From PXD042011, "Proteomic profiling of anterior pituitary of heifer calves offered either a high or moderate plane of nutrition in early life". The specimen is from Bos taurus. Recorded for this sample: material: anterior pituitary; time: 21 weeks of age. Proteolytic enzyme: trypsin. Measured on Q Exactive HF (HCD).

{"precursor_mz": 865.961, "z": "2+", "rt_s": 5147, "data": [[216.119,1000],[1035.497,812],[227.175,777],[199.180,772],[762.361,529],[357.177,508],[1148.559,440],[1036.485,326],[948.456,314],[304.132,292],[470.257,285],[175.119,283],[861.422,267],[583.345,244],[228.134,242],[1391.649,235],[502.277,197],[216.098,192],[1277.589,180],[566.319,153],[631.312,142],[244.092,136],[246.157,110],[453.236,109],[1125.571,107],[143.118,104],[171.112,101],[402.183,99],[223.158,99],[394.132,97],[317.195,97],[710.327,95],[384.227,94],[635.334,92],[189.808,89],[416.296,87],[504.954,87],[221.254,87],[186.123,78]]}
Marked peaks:
m/z 175.12: y1 +R
m/z 246.16: y2 +A
m/z 317.20: y3 +A
m/z 502.28: y5 +AN
m/z 631.31: y6 +E
m/z 762.36: y7 +M
m/z 861.42: y8 +V
m/z 948.46: y9 +S
m/z 1035.50: y10 +S
m/z 1148.56: y11 +L
m/z 1391.65: y13 +NE
m/z 227.18: b2 +LI
m/z 583.35: b5 +INE
m/z 566.32: b5-NH3
m/z 199.18: a2
m/z 216.10: int(NE-CO)
m/z 228.13: int(IN)
m/z 244.09: int(NE)
m/z 357.18: int(INE)
m/z 470.26: int(IINE)
Proposed peptide: LIINELSSVMEANAAR
Confidence in the match: near certain
Chemical formula: C73H127N21O25S; Matched intensity: 68%; Backbone bonds with an ion: 12 of 15; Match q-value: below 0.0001; Taxon: Bos taurus; Precursor neutral mass: 1729.907 Da; Order taken from the database: N4-E5, A12-N13